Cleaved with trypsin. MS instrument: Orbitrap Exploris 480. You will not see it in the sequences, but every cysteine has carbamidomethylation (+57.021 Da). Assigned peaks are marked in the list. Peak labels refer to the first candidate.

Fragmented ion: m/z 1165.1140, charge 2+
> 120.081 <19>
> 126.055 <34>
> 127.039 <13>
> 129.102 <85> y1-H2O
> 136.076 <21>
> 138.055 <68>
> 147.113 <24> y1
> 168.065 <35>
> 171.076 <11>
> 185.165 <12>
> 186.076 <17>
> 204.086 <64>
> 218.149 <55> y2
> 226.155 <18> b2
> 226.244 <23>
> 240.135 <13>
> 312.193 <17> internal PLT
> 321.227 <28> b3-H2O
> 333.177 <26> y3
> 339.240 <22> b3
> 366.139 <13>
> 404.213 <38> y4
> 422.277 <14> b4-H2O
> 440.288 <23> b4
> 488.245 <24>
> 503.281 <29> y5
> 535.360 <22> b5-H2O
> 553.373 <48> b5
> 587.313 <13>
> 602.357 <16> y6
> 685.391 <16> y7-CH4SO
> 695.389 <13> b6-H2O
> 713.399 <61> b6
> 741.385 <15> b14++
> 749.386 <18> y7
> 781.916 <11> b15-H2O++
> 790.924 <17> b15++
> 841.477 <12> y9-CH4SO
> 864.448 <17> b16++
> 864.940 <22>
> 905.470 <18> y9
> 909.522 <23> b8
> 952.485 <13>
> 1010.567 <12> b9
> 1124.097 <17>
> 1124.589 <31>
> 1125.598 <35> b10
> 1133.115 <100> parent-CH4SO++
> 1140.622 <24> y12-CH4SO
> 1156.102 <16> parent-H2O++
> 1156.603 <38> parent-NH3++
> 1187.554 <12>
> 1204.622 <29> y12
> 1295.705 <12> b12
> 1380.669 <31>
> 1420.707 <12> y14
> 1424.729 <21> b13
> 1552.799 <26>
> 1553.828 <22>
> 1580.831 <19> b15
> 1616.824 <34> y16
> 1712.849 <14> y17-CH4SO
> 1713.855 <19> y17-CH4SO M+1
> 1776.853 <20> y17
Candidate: KPLTICPVTDGLEGVM(+15.99)VVADAK, probability 99%
Molecular formula: C101H173N25O33S2
Share of listed intensity explained: 66%